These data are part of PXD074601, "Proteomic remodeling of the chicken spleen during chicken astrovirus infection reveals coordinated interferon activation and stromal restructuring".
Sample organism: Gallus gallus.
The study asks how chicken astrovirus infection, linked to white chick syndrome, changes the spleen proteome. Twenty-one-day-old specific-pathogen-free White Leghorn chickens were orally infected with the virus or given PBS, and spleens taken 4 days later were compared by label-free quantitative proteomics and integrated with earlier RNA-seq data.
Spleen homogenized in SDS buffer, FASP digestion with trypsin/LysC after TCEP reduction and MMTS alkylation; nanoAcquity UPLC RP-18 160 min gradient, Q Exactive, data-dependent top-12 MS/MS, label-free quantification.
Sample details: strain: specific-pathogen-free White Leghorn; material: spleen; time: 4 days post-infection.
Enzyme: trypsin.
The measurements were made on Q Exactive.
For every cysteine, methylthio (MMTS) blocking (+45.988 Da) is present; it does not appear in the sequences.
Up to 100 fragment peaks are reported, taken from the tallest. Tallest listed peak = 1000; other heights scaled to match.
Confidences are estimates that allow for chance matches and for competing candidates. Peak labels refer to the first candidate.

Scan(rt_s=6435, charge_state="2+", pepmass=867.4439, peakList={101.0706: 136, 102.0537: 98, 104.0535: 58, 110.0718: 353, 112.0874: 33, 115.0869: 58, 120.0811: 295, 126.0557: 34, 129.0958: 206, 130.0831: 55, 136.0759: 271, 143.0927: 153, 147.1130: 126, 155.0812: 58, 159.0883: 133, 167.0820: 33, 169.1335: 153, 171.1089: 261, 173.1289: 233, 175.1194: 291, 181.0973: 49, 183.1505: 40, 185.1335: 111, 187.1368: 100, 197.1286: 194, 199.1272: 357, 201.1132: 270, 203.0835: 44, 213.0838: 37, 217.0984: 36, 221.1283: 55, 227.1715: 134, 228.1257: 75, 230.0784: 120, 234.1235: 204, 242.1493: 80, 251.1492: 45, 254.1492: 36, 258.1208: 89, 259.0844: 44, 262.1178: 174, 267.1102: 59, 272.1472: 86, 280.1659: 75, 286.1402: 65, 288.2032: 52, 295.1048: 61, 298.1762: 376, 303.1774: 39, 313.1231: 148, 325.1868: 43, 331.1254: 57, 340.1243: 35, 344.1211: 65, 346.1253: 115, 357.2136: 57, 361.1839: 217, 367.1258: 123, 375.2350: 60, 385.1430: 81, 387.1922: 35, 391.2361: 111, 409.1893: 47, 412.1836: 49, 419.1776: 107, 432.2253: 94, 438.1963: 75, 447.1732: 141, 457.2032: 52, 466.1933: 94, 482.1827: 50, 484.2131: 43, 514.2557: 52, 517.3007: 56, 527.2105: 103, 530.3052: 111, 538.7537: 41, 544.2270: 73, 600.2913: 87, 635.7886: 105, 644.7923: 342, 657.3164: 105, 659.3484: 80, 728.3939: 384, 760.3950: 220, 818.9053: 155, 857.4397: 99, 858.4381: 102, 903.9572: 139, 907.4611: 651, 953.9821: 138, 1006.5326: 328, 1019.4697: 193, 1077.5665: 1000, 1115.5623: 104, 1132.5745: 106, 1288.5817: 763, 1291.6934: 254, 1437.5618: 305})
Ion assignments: 175.1194 y1 +R, 303.1774 y2 +Q, 530.3052 y4 +VQ, 659.3484 y5 +E, 760.3950 y6 +T, 907.4611 y7 +F, 1006.5326 y8 +V, 1077.5665 y9 +A, 657.3164 b6, 412.1836 b4-H2O, 527.2105 b5-NH3, 173.1289 a2, 858.4381 precursor-H2O^2, 344.1211 int NDN, 457.2032 int INDN, 101.0706 imm Q, 102.0537 imm E, 112.0874 imm R-NH3, 120.0811 imm F
Peptide call: SINDNIAVFTEVQQR (confident)
Elemental formula: C74H120N22O26; Cleavages seen: 8 of 14; Protein match: Cytoskeleton associated protein 4 (A0A8V0YFA7); Taxon: Gallus gallus; Observed mass: 1732.873 Da; Stretches of unproven order: S1-I6, V12-Q13